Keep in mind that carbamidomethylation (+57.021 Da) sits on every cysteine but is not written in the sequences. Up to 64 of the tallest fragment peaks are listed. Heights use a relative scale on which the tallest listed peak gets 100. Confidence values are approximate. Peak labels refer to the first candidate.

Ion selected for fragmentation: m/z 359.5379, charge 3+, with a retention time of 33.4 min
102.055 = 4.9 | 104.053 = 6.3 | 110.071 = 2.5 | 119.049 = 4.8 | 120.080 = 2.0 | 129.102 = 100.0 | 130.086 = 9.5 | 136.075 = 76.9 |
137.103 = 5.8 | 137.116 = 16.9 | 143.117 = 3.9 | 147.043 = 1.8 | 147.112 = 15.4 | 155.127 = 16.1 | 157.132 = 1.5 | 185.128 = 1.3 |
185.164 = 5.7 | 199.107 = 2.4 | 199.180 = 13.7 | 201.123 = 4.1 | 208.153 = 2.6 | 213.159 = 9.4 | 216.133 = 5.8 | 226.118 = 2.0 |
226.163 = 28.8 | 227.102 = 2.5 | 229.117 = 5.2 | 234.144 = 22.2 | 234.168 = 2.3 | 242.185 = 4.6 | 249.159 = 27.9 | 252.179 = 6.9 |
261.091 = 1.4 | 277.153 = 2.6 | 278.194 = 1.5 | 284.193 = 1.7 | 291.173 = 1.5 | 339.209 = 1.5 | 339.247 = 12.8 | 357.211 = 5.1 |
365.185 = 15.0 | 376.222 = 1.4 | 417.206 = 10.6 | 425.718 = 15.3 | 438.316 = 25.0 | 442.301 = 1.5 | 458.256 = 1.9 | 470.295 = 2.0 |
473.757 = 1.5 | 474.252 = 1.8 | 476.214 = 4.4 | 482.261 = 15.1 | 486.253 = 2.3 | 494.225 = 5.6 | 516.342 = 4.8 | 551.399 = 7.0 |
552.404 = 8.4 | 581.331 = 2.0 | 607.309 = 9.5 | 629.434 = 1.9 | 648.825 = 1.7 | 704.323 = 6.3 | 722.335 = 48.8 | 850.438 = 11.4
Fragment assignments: 147.112 y1 +K, 234.144 y2 +S, 365.185 y3 +M, 494.225 y4 +E, 607.309 y5 +L, 722.335 y6 +D, 850.438 y7 +K, 425.718 y7++, 482.261 y8++ +L, 470.295 b4, 129.102 y1-H2O, 130.086 y1-NH3, 216.133 y2-H2O, 476.214 y4-H2O, 704.323 y6-H2O, 417.206 y7-NH3++, 199.180 a2, 442.301 a4, 357.211 int(LKD), 486.253 int(KDLE), 102.055 imm(E), 104.053 imm(M)
Likeliest peptide: ILKDLEMSK [firm, 99%]
Modified residues: none
Chemical formula: C47H85N11O15S
Monoisotopic mass: 1075.5947 Da
Error: -2.7 ppm
Bonds covered: 8 of 8
Source protein: Diacylglycerol kinase alpha (DGKA, P23743)
Protein positions: 485-493
Taxon: Homo sapiens
Stretches of unproven order: none

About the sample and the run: This sample is of Homo sapiens origin. Digestion enzyme: trypsin. Fragment ions were generated by HCD.